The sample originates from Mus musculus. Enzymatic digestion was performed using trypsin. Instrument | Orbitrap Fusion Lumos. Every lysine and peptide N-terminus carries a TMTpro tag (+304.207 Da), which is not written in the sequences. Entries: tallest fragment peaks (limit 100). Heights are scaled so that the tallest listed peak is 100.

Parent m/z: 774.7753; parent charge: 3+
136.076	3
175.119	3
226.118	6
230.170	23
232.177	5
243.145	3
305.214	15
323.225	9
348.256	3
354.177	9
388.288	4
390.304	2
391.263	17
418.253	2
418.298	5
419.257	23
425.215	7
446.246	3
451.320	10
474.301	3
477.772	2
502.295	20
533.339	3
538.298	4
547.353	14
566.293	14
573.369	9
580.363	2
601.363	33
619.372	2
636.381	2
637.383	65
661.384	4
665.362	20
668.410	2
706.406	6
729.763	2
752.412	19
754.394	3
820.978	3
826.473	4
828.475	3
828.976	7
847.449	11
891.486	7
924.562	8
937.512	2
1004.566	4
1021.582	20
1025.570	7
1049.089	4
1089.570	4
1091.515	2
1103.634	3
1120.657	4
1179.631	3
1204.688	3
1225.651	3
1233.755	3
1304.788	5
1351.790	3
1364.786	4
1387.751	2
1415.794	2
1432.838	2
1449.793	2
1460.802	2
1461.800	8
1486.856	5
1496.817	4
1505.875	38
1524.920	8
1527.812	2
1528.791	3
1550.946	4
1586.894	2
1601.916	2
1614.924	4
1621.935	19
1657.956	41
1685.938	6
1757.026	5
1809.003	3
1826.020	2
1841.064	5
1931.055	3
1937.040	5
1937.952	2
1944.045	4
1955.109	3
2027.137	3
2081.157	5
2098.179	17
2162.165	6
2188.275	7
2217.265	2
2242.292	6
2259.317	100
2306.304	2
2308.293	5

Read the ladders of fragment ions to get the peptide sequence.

Precursor m/z 774.7753, charge 3+, neutral mass 2321.304 Da.

y ions read from the C-terminal end; the starting point is water plus a proton (19.018):
y1 451.320: +432.302 = K(+304.21)
y2 580.363: +129.043 = E
y3 637.383: +57.020 = G
y4 752.412: +115.029 = D
y? 1120.657: +368.245 = a stretch of undetermined residues
y? 1233.755: +113.098 = L/I
y? 1304.788: +71.033 = A
y? 1432.838: +128.050 = Q
y? 1657.956: +225.118 = a mass that would fit P + Q
y? 1757.026: +99.070 = V
Delta (MH+ - last y): 565.29 = a mass that would fit M(+15.99) + N, after taking off the terminal +304.21

b ions: N-terminus first, starting mass one proton (1.007):
b1 419.257: +418.250 = N with the terminal +304.21
b2 566.293: +147.036 = M(+15.99)
b3 665.362: +99.069 = V
b? 1089.570: +424.208 = a stretch of undetermined residues
b? 1685.938: +596.368 = a stretch of undetermined residues
From the end of the b ladder to the whole peptide (MH+, less water): 618.36 = a mass that would fit K(+304.21) + W

Partial sequence: NM(ox)V<gap 225.118>QAL<gap 368.245>DGEK. Any L could be I.

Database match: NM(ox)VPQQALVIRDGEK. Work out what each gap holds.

The gap of 225.118 is PQ, calculated 225.111.
The gap of 368.245 is VIR, calculated 368.254.
The whole peptide comes to 2321.302 Da, against 2321.304 measured.

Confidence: confident
Ions assigned:
451.320 y1
580.363 y2
637.383 y3
752.412 y4
1120.657 y7
1233.755 y8
1304.788 y9
1432.838 y10
1657.956 y12
1757.026 y13
419.257 b1
566.293 b2
665.362 b3
1089.570 b7
1685.938 b12
619.372 y3-18
891.486 y5-17
446.246 y5-17(2+)
1004.566 y6-17
502.295 y6-18(2+)
1103.634 y7-17
601.363 b3-64
826.473 b5-64
1025.570 b7-64
1621.935 b12-64
391.263 a1
538.298 a2
354.177 int(PQQ)
425.215 int(PQQA)
305.214 tag ion